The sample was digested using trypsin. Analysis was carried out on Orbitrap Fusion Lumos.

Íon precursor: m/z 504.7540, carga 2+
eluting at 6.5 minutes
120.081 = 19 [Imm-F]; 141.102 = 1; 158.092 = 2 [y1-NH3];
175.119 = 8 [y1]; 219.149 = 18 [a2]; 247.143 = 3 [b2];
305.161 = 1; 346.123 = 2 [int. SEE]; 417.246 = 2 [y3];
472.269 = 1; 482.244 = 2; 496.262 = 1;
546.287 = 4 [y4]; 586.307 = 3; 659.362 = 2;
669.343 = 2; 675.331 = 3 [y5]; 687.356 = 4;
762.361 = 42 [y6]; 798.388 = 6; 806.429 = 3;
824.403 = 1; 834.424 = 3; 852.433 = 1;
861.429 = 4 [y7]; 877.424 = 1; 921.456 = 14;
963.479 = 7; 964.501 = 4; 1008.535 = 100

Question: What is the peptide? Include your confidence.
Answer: FVSEEIER (prob. 99%)